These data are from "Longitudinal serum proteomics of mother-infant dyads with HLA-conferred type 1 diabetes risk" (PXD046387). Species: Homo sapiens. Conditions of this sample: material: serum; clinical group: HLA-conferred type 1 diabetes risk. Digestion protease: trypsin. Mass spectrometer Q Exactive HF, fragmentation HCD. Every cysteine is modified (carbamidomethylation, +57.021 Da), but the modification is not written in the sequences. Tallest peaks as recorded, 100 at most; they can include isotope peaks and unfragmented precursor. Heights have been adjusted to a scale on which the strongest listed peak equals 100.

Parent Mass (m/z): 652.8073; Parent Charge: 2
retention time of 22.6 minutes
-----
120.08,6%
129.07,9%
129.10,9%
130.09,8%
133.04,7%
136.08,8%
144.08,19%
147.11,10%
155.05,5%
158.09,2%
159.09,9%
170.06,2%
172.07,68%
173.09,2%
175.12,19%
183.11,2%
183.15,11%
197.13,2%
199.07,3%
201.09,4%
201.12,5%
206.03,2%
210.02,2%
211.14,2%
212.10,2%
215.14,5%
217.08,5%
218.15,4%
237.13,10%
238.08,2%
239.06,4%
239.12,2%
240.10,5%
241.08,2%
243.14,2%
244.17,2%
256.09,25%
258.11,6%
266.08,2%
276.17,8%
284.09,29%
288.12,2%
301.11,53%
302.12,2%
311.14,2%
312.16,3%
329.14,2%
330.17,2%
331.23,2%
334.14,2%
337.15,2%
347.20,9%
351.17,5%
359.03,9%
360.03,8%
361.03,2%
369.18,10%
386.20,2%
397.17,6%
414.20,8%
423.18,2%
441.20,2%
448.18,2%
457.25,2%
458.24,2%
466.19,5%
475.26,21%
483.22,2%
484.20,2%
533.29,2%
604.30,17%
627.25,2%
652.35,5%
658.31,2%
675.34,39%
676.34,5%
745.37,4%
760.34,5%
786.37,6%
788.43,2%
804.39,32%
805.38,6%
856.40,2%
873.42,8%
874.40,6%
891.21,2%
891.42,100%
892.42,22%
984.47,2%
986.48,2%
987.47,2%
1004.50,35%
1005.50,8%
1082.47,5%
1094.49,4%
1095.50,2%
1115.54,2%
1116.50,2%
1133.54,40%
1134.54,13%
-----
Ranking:
#1 [Carbamyl]-QELSEAEQATR | probable, 85%
Modified residues: carbamylation on the N-terminus; Calculated mass: 1303.6004 Da; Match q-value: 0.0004; Source protein: Complement C3 (C3, P01024); Residues: 429-439; Protein's organism: Homo sapiens; Observed mass: 1303.600 Da; Stretches of unproven order: none
Peak assignments: 144.08 (a1), 158.09 (y1-NH3), 172.07 (b1), 173.09 (int. AT), 175.12 (y1), 183.11 (int. LS-H2O), 199.07 (int. SE-H2O), 201.09 (int. EA), 201.12 (int. LS), 215.14 (int. EL-CO), 217.08 (int. SE), 240.10 (int. EQ-H2O), 243.14 (int. EL), 258.11 (int. EQ), 276.17 (y2), 284.09 (b2-NH3), 288.12 (int. SEA), 301.11 (b2), 302.12 (b2 isotope), 347.20 (y3), 386.20 (a3), 397.17 (b3-NH3), 414.20 (b3), 457.25 (y4-H2O), 458.24 (y4-NH3), 475.26 (y4), 483.22 (b4-H2O), 484.20 (b4-NH3), 604.30 (y5), 658.31 (y6-NH3), 675.34 (y6), 676.34 (y6 isotope), 786.37 (y7-H2O), 804.39 (y7), 874.40 (y8-NH3), 891.42 (y8), 892.42 (y8 isotope), 986.48 (y9-H2O), 987.47 (y9-NH3), 1004.50 (y9), 1005.50 (y9 isotope), 1115.54 (y10-H2O), 1133.54 (y10), 1134.54 (y10 isotope)